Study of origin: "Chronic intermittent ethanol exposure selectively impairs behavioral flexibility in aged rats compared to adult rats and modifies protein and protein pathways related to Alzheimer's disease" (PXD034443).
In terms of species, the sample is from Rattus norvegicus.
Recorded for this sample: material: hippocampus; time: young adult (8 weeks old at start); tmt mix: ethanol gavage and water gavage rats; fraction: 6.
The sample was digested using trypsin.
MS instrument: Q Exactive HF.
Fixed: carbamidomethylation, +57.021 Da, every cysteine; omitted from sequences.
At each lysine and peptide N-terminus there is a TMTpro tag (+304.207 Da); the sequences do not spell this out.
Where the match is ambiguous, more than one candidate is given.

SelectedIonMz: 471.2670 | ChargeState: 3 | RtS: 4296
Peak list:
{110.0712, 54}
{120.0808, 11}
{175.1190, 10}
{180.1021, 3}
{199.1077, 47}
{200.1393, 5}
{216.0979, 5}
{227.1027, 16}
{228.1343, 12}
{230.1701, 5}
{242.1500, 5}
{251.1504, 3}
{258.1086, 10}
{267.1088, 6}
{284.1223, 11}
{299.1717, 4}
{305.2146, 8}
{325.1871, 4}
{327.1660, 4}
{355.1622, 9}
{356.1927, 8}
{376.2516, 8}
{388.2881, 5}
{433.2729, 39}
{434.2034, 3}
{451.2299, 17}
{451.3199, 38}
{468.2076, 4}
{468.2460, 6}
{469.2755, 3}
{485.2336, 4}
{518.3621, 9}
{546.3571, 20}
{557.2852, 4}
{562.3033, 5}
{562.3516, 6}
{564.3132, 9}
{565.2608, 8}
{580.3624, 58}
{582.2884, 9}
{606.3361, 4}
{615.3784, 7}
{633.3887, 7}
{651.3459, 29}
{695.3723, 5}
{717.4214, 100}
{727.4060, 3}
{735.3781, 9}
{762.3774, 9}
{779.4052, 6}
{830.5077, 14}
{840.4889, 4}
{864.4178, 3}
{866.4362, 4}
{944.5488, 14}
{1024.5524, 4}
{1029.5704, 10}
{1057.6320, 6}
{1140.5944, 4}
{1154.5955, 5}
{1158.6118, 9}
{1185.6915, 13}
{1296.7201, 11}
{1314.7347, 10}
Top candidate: AGLSQSLFER, 0.99
Modified residues: only the fixed ones
Formula: C56[13C]7H103N15[15N]2O19
Share of listed intensity explained: 25%
Cleavages seen: 8 of 9
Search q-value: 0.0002
Source protein: Regulator of nonsense transcripts 1 (Upf1, A0A0U1RS25)
Taxon: Rattus norvegicus
Order not fixed by the main ion series: F8-E9
Peak identities: 433.2729 (b2) | 651.3459 (y5) | 546.3571 (b3) | 451.2299 (y3) | 120.0808 (imm F) | 175.1190 (y1) | 564.3132 (y4) | 762.3774 (y6-NH3) | 518.3621 (a3) | 376.2516 (b1) | 305.2146 (intact tag) | 615.3784 (b4-H2O) | 633.3887 (b4) | 779.4052 (y6) | 866.4362 (y7) | 434.2034 (y3-NH3)